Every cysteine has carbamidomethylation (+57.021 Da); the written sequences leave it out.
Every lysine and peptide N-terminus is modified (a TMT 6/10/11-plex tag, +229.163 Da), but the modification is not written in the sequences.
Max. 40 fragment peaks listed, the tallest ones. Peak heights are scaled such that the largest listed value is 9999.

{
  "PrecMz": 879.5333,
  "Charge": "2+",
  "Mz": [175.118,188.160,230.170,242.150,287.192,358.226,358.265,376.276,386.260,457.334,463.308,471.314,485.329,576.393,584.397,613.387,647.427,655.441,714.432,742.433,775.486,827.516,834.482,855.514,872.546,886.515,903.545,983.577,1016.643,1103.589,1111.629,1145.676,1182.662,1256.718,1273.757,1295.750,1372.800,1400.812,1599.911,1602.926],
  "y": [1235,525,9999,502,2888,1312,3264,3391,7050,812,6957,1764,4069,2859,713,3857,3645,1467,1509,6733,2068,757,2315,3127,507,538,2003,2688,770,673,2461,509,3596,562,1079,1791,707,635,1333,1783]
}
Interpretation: GVVQELQQAISK (almost certain)
PTMs: only the fixed ones | Chemical formula: C72[13C]8H138N18[15N]2O23 | Theoretical neutral mass: 1757.0453 Da | Bond coverage: 11 of 11 | Protein: Elongation factor 1-delta (EEF1D, P29692) | Residues: 96-107 | Protein's organism: Homo sapiens | Precursor neutral mass: 1757.052 Da
Annotation: y1 = 376.28; y2 = 463.31; y3 = 576.39; y4 = 647.43; y5 = 775.49; y6 = 903.55; y7 = 1016.64; y8 = 1145.68; y10 = 1372.80; b1 = 287.19; b2 = 386.26; b3 = 485.33; b4 = 613.39; b5 = 742.43; b6 = 855.51; b7 = 983.58; b8 = 1111.63; b9 = 1182.66; b10 = 1295.75; y6-NH3 = 886.52; y9-NH3 = 1256.72; a2 = 358.27; a3 = 457.33; a5 = 714.43; a6 = 827.52; int(LQ) = 242.15; intact tag = 230.17

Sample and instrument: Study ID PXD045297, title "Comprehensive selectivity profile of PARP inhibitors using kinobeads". Source species: Homo sapiens. Kinobeads competition pull-down with PARP inhibitors (olaparib, talazoparib, niraparib) in a lysate mix of human cell lines and placenta, in a 9-point dose-response with TMT quantification. The aim is to find kinase off-targets of each inhibitor. The sample: material: lysate mix of HEK293, K-562, HepG2 cells and placenta; method: kinobeads pull-down, TMT labelled. Protease used: trypsin.